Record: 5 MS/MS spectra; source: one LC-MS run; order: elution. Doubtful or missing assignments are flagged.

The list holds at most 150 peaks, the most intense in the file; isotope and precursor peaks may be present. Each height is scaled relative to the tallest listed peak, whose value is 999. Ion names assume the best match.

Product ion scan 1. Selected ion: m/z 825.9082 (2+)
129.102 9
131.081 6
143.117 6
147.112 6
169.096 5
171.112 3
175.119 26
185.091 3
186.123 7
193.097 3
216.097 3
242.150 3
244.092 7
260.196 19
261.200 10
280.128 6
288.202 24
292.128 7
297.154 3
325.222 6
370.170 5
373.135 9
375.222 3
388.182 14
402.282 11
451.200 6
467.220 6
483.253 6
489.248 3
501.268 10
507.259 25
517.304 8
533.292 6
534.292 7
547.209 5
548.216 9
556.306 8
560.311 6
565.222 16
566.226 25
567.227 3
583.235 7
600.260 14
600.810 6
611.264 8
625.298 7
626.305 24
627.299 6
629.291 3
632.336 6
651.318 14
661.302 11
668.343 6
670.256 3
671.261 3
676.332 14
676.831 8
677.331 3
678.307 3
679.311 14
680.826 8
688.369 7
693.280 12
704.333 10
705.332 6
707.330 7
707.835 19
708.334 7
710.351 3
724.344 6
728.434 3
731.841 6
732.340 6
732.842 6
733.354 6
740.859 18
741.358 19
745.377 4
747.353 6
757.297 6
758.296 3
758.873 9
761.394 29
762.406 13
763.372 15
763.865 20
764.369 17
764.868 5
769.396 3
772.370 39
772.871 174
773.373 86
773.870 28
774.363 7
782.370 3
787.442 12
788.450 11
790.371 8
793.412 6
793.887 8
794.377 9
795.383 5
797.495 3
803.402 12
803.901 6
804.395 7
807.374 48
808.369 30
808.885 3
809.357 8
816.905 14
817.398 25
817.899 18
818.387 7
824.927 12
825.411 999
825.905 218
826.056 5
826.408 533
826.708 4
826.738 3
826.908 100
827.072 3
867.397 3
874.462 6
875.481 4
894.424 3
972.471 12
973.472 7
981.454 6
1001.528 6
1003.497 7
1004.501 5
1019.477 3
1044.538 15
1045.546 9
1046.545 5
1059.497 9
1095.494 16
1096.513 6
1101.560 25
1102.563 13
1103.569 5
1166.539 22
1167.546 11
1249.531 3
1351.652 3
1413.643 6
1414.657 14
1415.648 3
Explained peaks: 175.119 (y1 +R); 402.282 (y3 +KV); 517.304 (y4 +D); 632.336 (y5 +D); 747.353 (y6 +D); 894.424 (y7 +F); 981.454 (y8 +S); 1095.494 (y9 +N); 1166.539 (y10 +A); 1351.652 (y11 +K(cam)); 676.332 (y11++); 740.859 (y12++ +E); 790.371 (y13++ +V); 171.112 (b2 +AV); 556.306 (b5 +EK(cam)A); 1019.477 (b9); 1249.531 (b11 +DD); 731.841 (y12-H2O++); 732.340 (y12-NH3++); 143.117 (a2); 816.905 (p-H2O++); 817.398 (p-NH3++); 825.905 (p++); 676.831 (y11++ M+1); 677.331 (y11++ M+2); 732.842 (y12-NH3++ M+1); 741.358 (y12++ M+1); 817.899 (p-NH3++ M+1); 1167.546 (y10 M+1)
Candidate peptides:
- AVEK(cam)ANSFDDDKVR: 75%
- other: 25%

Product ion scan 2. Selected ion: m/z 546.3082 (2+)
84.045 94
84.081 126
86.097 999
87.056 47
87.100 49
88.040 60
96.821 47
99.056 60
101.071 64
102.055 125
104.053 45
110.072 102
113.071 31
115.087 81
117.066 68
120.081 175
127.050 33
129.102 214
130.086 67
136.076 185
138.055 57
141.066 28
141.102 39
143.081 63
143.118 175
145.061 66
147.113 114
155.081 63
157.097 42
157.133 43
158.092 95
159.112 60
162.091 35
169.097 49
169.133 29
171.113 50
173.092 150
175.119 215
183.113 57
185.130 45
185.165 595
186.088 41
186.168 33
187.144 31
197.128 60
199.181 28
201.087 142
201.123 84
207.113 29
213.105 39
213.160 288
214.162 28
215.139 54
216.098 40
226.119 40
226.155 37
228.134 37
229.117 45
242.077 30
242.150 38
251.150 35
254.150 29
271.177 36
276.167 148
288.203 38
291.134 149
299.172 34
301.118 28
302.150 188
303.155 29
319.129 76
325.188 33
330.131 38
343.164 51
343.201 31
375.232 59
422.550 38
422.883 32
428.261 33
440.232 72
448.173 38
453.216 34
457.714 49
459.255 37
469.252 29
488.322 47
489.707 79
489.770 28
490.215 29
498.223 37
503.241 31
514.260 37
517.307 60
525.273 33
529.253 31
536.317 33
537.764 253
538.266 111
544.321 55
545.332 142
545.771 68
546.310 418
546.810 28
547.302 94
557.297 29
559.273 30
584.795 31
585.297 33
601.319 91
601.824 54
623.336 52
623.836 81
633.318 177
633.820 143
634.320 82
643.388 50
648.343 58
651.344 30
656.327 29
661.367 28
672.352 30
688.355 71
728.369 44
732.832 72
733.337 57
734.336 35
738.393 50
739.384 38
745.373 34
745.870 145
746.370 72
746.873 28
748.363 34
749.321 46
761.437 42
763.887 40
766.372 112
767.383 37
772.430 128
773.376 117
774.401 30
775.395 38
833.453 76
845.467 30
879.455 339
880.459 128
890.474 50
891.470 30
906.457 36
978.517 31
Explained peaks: no ion series assigned
Candidate peptides: unidentified

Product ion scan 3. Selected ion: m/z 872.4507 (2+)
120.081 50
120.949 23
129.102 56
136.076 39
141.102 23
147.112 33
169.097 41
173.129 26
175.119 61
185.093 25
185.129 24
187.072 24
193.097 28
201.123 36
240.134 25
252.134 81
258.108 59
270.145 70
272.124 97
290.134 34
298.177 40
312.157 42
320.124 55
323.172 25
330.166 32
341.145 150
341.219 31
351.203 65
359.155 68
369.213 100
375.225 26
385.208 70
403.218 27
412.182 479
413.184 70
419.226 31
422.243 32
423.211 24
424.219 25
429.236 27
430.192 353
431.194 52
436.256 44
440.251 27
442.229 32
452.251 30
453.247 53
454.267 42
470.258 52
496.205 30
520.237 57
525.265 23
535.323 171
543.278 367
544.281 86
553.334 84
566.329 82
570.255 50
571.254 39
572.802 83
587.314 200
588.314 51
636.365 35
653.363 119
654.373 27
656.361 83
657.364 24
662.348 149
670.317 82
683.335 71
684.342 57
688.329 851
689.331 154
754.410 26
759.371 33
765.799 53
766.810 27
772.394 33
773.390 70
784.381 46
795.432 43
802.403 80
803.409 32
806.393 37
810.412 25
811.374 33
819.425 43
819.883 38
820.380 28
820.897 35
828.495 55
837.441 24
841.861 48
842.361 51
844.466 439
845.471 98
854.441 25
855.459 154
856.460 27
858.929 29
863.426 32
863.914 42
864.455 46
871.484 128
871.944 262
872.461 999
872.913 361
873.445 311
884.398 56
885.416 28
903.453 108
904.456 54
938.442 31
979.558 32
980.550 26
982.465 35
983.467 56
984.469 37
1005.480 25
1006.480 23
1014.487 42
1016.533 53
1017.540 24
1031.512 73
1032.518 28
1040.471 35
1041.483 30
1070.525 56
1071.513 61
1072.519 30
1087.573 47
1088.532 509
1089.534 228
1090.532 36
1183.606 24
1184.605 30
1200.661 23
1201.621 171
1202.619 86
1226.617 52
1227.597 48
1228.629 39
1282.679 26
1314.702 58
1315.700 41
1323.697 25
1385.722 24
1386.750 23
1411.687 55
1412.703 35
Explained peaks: 147.112 (y1 +K); 419.226 (y5); 587.314 (y7 +PA); 802.403 (y9 +NT); 903.453 (y10 +T); 1031.512 (y11 +Q); 1088.532 (y12 +G); 1201.621 (y13 +I); 1314.702 (y14 +L); 187.072 (b2 +(fo)-SA); 258.108 (b3 +A); 359.155 (b4 +T); 430.192 (b5 +A); 543.278 (b6 +L); 656.361 (b7 +I); 129.102 (y1-H2O); 201.123 (y2-NH3); 1014.487 (y11-NH3); 1070.525 (y12-H2O); 1071.513 (y12-NH3); 1183.606 (y13-H2O); 341.145 (b4-H2O); 412.182 (b5-H2O); 525.265 (b6-H2O); 252.134 (TPA-H2O internal); 270.145 (TPA internal); 413.184 (b5-H2O M+1); 431.194 (b5 M+1); 544.281 (b6 M+1); 588.314 (y7 M+1); 657.364 (b7 M+1); 803.409 (y9 M+1); 904.456 (y10 M+1); 1032.518 (y11 M+1); 1072.519 (y12-NH3 M+1); 1089.534 (y12 M+1); 1090.532 (y12 M+2); 1184.605 (y13-H2O M+1); 1202.619 (y13 M+1); 1315.700 (y14 M+1)
Candidate peptides:
- (fo)-SAATALIGQTNTPASGGAK: 60%
- S(fo)AATALIGQTNTPASGGAK: 25%
Same sequence; the site is what is uncertain.

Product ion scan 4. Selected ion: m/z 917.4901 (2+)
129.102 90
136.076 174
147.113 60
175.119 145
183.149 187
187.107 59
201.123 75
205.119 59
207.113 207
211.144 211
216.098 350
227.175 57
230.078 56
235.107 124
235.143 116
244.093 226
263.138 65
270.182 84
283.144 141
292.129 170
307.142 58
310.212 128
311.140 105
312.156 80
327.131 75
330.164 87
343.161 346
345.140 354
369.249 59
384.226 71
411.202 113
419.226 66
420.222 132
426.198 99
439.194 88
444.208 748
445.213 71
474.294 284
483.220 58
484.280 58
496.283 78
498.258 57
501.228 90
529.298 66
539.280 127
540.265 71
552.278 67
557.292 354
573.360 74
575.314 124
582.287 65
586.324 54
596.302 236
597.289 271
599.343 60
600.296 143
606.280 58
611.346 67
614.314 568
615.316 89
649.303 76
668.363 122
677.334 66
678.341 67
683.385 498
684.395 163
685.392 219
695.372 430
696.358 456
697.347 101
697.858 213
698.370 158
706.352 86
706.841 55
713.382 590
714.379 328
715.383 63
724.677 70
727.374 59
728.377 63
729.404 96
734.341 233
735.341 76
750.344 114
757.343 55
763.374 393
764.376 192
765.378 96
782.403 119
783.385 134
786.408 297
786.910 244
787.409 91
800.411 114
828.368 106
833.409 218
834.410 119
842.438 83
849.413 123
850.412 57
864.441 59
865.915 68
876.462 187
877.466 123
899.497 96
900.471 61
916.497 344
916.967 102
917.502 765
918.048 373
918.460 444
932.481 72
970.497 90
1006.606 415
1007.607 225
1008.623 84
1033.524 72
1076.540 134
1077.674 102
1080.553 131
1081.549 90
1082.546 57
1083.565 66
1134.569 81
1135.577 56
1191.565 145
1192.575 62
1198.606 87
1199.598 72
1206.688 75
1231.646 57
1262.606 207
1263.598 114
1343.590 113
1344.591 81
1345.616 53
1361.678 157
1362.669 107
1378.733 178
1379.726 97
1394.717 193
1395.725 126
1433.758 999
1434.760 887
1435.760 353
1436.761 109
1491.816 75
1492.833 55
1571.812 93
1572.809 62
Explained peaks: 175.119 (y1 +R); 586.324 (y6); 683.385 (y7 +P); 1006.606 (y10 +PLI); 1206.688 (y12 +EA); 1378.733 (y14 +GD); 1491.816 (y15 +L); 244.093 (b2 +(cam)-GE); 343.161 (b3 +V); 757.343 (b7); 828.368 (b8 +A); 216.098 (a2); 684.395 (y7 M+1); 1007.607 (y10 M+1); 1379.726 (y14 M+1)
Candidate peptides:
- (cam)-GEVLGDEAPLIPVGASPR: 35%
- other: 65%

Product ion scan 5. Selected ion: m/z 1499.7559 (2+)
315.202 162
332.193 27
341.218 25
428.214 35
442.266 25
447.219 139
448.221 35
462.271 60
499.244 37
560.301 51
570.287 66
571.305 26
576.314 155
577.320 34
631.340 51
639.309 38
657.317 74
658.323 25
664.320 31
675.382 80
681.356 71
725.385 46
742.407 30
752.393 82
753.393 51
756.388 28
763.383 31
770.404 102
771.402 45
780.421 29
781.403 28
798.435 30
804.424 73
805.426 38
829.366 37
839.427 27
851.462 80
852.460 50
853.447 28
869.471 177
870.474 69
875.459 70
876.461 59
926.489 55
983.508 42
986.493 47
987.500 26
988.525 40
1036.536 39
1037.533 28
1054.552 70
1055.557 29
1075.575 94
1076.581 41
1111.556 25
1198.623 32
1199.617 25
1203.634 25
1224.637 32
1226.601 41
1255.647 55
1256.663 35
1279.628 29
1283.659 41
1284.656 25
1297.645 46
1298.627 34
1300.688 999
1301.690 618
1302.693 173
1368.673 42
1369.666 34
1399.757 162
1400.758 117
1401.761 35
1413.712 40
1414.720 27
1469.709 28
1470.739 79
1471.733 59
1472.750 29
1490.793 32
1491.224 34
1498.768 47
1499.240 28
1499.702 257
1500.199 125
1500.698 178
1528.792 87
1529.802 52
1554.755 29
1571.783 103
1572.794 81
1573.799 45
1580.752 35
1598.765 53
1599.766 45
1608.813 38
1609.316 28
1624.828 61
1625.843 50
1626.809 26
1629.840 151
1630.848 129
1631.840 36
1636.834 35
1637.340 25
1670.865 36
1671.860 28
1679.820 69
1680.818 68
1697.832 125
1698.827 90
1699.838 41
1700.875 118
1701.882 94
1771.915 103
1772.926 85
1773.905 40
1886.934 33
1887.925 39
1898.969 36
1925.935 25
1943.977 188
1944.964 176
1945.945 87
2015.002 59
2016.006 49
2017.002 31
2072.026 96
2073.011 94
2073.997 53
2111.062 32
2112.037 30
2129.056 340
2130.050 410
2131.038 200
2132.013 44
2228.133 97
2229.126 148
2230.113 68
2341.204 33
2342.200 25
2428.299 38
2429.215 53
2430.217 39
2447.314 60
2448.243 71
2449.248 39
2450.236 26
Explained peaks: 315.202 (y3 +PAK); 462.271 (y4 +F); 576.314 (y5 +N); 675.382 (y6 +V); 804.424 (y7 +E); 875.459 (y8 +A); 1075.575 (y10 +SL); 1203.634 (y12 +GA); 1300.688 (y13 +P); 1399.757 (y14 +V); 1528.792 (y15 +E); 1629.840 (y16 +T); 1700.875 (y17 +A); 1771.915 (y18 +A); 1886.934 (y19 +D); 1943.977 (y20 +G); 2015.002 (y21 +A); 2072.026 (y22 +G); 2129.056 (y23 +G); 2228.133 (y24 +V); 2341.204 (y25 +L); 428.214 (b4); 499.244 (b5 +A); 570.287 (b6 +A); 657.317 (b7 +S); 770.404 (b8 +L); 869.471 (b9 +V); 926.489 (b10 +G); 983.508 (b11 +G); 1054.552 (b12 +A); 1226.601 (b14 +GD); 1297.645 (b15 +A); 1368.673 (b16 +A); 1469.709 (b17 +T); 1598.765 (b18 +E); 1697.832 (b19 +V); 1283.659 (y13-NH3); 2112.037 (y23-NH3); 639.309 (b7-H2O); 752.393 (b8-H2O); 851.462 (b9-H2O); 1279.628 (b15-H2O); 1580.752 (b18-H2O); 1679.820 (b19-H2O); 742.407 (a8); 577.320 (y5 M+1); 658.323 (b7 M+1); 753.393 (b8-H2O M+1); 771.402 (b8 M+1); 805.426 (y7 M+1); 852.460 (b9-H2O M+1); 870.474 (b9 M+1); 876.461 (y8 M+1); 1055.557 (b12 M+1); 1076.581 (y10 M+1); 1284.656 (y13-NH3 M+1); 1301.690 (y13 M+1); 1302.693 (y13 M+2); 1369.666 (b16 M+1); 1400.758 (y14 M+1); 1401.761 (y14 M+2); 1529.802 (y15 M+1); 1599.766 (b18 M+1); 1630.848 (y16 M+1); 1631.840 (y16 M+2); 1680.818 (b19-H2O M+1); 1698.827 (b19 M+1); 1699.838 (b19 M+2); 1701.882 (y17 M+1); 1772.926 (y18 M+1); 1887.925 (y19 M+1); 2016.006 (y21 M+1); 2017.002 (y21 M+2); 2130.050 (y23 M+1); 2131.038 (y23 M+2); 2229.126 (y24 M+1); 2230.113 (y24 M+2); 2342.200 (y25 M+1)
Candidate peptides:
- AQLDAASLVGGAGDAATEVPGASLAEVNFPAK selected as M+1: 99%

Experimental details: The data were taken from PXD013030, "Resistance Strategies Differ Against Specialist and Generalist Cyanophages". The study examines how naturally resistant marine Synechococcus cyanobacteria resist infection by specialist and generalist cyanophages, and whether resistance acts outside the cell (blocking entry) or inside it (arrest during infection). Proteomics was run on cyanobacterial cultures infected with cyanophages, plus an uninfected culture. Sample details: organism: Synechococcus; treatment: uninfected. The proteins were cleaved with trypsin. For these measurements the instrument was Q Exactive and fragmentation was done by HCD.